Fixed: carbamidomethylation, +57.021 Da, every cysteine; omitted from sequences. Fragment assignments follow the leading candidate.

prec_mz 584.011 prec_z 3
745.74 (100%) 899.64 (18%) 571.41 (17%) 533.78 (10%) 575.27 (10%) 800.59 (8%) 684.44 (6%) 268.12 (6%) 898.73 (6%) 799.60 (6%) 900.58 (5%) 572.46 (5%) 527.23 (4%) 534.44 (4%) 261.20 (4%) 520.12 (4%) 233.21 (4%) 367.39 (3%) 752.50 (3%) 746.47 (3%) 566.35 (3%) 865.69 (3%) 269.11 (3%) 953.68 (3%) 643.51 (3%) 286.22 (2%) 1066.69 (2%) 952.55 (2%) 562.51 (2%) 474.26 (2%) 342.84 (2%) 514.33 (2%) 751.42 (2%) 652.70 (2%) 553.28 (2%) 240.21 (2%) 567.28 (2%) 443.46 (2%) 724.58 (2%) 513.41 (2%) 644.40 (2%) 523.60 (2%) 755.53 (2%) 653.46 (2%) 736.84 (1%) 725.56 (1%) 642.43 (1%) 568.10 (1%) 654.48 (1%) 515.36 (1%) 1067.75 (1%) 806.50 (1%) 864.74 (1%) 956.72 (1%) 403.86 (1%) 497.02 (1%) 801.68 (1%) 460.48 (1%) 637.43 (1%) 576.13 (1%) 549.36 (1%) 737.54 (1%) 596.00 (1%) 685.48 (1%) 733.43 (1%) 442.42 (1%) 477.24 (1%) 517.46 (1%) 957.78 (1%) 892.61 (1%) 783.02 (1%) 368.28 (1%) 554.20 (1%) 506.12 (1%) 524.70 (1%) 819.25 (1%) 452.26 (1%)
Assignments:
y12(2+): 745.74
y4: 571.41
b9(2+): 533.78
y5: 684.44
y4 M+1: 572.46
b2: 261.20
a2: 233.21
b8: 953.68
y4(2+): 286.22
b9: 1066.69
y3: 474.26
y5(2+): 342.84
b4: 514.33
b9 M+1: 1067.75
y5 M+1: 685.48
Peptide: IFPRPIDNILPIWR
Confidence: almost certain, 99%
Mods: none
Monoisotopic mass: 1749.0090 Da
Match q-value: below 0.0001
From protein: Luciferase-like monooxygenase (NWMN_0331, A0A0H3K666)
Organism: Staphylococcus aureus
Measured neutral mass: 1749.011 Da

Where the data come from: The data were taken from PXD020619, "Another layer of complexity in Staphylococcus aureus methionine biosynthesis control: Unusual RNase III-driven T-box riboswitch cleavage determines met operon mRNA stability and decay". Material from Staphylococcus aureus subsp. aureus str. Newman was analysed. Protease: trypsin. Fragmentation by CID. The fragment scans are low resolution (about ±0.5 m/z).